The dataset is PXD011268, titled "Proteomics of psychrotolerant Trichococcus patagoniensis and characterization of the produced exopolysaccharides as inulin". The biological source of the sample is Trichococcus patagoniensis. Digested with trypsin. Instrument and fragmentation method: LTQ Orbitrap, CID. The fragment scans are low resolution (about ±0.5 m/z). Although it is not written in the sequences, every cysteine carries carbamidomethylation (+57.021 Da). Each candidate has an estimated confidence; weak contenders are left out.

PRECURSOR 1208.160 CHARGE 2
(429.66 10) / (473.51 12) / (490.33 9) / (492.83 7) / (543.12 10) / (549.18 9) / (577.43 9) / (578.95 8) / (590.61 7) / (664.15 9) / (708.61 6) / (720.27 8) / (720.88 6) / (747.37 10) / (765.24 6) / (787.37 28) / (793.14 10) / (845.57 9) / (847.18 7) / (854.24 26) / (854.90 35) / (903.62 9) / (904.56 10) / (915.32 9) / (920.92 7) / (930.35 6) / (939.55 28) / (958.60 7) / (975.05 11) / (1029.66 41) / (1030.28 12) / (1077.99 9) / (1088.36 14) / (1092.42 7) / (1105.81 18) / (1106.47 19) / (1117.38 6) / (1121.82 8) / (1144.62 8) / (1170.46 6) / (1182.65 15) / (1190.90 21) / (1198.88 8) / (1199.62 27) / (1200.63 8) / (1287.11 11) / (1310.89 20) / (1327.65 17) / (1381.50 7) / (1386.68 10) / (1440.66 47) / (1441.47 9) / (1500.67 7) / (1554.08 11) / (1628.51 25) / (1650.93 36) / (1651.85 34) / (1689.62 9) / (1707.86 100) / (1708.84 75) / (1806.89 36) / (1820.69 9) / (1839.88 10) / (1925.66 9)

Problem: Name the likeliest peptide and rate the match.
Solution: FGGFEAVGPILQGLNKPISDLSR
Probability correct: 0.99

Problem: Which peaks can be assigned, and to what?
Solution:
- y4, 490.33
- y5, 577.43
- y12 2+, 664.15
- y13 2+, 720.88
- b8-H2O, 747.37
- b8, 765.24
- y7, 787.37
- y16-H2O 2+, 845.57
- y16 2+, 854.90
- y8, 915.32
- y18-H2O 2+, 930.35
- y18 2+, 939.55
- y9, 1029.66
- y20 2+ or b21 2+, 1077.99
- b11, 1088.36
- y21 2+, 1106.47
- y11-NH3, 1182.65
- precursor-H2O 2+, 1198.88
- y11, 1199.62
- y11 13C, 1200.63
- y12, 1327.65
- b14, 1386.68
- y13, 1440.66
- y13 13C, 1441.47
- b15, 1500.67
- y15, 1650.93
- y15 13C, 1651.85
- y16, 1707.86
- y16 13C, 1708.84
- y17, 1806.89